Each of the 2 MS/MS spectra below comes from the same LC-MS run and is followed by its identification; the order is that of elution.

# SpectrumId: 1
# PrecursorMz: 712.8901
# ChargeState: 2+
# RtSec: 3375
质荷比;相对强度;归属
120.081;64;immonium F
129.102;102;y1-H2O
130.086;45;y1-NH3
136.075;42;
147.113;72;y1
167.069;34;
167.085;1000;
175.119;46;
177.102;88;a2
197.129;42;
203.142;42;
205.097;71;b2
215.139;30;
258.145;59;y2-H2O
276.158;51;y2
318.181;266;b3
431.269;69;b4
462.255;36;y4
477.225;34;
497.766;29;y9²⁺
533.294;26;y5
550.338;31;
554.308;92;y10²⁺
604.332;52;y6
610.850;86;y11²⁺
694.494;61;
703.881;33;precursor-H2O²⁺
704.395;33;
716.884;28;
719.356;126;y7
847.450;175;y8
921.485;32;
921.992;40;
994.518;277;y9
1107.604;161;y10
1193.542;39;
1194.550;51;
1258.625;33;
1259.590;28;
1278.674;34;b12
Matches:
1. GFILFKDAASVEK (0.99)
Mods: none | Share of listed intensity explained: 55% | Termini: one end was not made by the enzyme

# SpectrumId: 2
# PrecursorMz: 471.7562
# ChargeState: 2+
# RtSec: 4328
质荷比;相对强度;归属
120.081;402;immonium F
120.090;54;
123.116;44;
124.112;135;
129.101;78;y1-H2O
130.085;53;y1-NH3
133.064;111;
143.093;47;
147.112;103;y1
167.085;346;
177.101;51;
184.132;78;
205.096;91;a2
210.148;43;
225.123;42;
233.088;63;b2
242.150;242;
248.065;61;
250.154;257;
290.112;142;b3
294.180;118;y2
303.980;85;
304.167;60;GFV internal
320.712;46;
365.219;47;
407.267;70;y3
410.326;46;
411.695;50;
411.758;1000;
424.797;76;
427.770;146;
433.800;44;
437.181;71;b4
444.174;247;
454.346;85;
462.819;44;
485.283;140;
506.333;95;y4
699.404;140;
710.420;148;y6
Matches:
1. (fo)-GFGFVLFK (0.85)
2. anything else (0.15)
Mods: formylation on the N-terminus | Share of listed intensity explained: 29%

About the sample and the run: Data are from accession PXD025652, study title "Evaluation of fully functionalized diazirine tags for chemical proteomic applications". Species of origin: Homo sapiens. Photo-affinity labeling with fully functionalized diazirine tags was used to compare the proteins captured by different tags and probes in human cells. Labeled proteins were enriched on streptavidin and quantified by TMT 10-plex proteomics. Peptides were generated by digestion with trypsin. Mass spectrometer Orbitrap Fusion Lumos, fragmentation HCD.